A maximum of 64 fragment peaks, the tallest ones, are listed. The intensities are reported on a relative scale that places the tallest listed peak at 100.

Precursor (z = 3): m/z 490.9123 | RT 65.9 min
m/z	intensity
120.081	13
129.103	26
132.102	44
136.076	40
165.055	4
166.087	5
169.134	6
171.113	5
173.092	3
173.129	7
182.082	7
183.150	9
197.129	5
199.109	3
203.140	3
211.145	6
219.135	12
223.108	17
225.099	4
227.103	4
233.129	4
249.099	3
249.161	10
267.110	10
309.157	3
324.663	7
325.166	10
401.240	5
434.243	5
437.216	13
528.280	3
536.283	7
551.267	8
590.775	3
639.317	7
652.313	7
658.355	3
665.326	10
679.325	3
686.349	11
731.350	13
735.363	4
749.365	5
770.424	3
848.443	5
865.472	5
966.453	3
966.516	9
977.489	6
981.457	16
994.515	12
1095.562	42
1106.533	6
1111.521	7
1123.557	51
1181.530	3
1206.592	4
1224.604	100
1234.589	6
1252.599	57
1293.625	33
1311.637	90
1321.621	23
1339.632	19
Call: IYREFREEESL [0.99]
Modifications: none
Formula: C65H99N17O22
Monoisotopic mass: 1469.7151 Da
Precursor error: +0.0 ppm
Intensity explained: 63%
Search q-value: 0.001
Precursor neutral mass: 1469.715 Da
Stretches of unproven order: Y2-R6
Labelled peaks: 120.08 -> imm F, 132.10 -> y1, 136.08 -> imm Y, 219.14 -> y2, 249.16 -> a2, 679.33 -> y10^2+, 848.44 -> b6-NH3, 865.47 -> b6, 966.52 -> a7, 977.49 -> b7-NH3, 994.52 -> b7, 1095.56 -> a8, 1106.53 -> b8-NH3, 1123.56 -> b8, 1224.60 -> a9, 1234.59 -> b9-H2O, 1252.60 -> b9, 1311.64 -> a10, 1321.62 -> b10-H2O, 1339.63 -> b10

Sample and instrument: The sample analysed here came from Homo sapiens. Sample conditions: material: lung tumor tissue; clinical group: non-small cell lung carcinoma; extract: MHC class I immunoprecipitation (W6/32), eluted peptides. Digestion: none; peptides measured without protease treatment. Which instrument? orbitrap.